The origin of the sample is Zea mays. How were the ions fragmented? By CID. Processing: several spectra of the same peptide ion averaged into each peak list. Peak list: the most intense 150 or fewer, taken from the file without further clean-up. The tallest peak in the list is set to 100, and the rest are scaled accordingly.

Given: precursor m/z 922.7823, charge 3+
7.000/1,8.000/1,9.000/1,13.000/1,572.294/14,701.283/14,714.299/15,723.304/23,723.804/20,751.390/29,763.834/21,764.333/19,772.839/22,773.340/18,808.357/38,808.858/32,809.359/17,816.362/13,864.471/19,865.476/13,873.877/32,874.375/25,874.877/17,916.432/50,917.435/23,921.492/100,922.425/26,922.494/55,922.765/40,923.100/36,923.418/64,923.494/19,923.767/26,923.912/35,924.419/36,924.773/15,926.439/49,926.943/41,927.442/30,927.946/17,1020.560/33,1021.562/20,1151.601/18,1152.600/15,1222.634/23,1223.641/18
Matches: {"KQESVEDVPC[+57.0215]GN[+0.9840]TVAMVGLDQFITK": 0.90}
Elemental formula: C118H192N30O42S2
Calculated mass: 2765.3252 Da
Bonds covered: 9 of 24
Residues whose order the peaks leave open: K1-V5, E6-D7, P9-T13, V17-G18, D20-K25
Assigned peaks:
y17 2+: 926.439
y17 2+ isotope: 926.943
precursor 3+: 922.765
b15 2+: 808.357
precursor 3+ isotope: 923.100
y9: 1020.560
b16 2+: 873.877
b15 2+ isotope: 808.858
y17 2+ 2nd isotope: 927.442
y6: 751.390
b16 2+ isotope: 874.375
b13 2+: 723.304
y11: 1222.634
b14 2+: 772.839
b14-H2O 2+: 763.834
b13 2+ isotope: 723.804
y9 isotope: 1021.562
y7: 864.471
b14-H2O 2+ isotope: 764.333
y10: 1151.601
y11 isotope: 1223.641
b14 2+ isotope: 773.340
b16 2+ 2nd isotope: 874.877
y17 2+ 3rd isotope: 927.946
b15 2+ 2nd isotope: 809.359
b13-H2O 2+: 714.299
y10 isotope: 1152.600
b5: 572.294
y7 isotope: 865.476
b7: 816.362